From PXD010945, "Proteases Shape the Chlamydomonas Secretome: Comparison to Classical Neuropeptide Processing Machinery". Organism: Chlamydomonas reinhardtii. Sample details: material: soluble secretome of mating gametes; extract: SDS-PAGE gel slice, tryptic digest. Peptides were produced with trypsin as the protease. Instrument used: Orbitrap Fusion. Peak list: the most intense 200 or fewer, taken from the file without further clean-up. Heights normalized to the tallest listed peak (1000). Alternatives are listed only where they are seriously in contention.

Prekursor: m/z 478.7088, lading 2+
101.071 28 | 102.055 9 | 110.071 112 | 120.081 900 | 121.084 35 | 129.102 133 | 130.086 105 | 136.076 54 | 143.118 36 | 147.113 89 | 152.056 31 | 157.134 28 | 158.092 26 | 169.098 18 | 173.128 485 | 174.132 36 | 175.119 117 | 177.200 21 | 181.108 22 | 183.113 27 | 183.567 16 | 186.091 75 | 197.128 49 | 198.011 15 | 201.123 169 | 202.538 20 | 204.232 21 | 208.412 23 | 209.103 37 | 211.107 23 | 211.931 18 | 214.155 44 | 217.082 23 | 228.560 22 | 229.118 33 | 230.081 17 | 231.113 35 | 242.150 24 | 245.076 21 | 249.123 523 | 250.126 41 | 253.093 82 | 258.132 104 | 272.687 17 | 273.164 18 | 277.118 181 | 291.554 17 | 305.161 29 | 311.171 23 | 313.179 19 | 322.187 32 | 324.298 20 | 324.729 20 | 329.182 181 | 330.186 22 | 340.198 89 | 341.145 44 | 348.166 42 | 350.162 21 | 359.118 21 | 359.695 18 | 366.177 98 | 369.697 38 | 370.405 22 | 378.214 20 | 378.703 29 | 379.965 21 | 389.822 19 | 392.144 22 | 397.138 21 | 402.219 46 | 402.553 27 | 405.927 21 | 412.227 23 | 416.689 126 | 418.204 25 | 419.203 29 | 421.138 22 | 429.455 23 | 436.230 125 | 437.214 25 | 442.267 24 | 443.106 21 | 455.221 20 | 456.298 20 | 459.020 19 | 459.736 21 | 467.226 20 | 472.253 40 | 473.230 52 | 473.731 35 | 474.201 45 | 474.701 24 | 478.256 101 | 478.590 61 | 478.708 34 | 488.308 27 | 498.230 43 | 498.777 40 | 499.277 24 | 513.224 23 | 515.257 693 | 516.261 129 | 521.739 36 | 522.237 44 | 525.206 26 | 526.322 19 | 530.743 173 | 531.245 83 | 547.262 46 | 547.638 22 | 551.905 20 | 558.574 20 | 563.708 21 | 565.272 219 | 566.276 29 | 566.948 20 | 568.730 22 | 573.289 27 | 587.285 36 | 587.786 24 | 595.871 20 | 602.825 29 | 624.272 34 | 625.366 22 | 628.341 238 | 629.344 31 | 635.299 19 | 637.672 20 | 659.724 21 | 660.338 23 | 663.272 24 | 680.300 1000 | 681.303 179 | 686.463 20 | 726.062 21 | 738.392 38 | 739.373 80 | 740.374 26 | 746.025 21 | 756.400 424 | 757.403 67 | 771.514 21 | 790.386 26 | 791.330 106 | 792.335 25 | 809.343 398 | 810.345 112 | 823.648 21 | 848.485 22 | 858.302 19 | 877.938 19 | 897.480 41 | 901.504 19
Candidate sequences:
1. FEDENFR [99%]
Modifications: none
Theoretical neutral mass: 955.4036 Da
Matched intensity: 39%
Protein match: Peptidyl-prolyl cis-trans isomerase (CHLRE_13g588100v5, A8HUU9)
Stretches of unproven order: none
Marked peaks:
imm E	102.055
imm F	120.081
imm F+i	121.084
y(1)-NH3	158.092
y(1)	175.119
internal ED-CO	217.082
internal ED	245.076
a(2)	249.123
a(2)+i	250.126
b(2)	277.118
y(2)-NH3	305.161
y(2)	322.187
internal DEN	359.118
b(3)	392.144
y(3)-NH3	419.203
y(3)	436.230
parent²⁺	478.708
y(4)-H2O	547.262
y(4)	565.272
y(4)+i	566.276
y(5)-NH3	663.272
y(5)	680.300
y(5)+i	681.303
y(6)-H2O	791.330
y(6)-H2O+i	792.335
y(6)	809.343
y(6)+i	810.345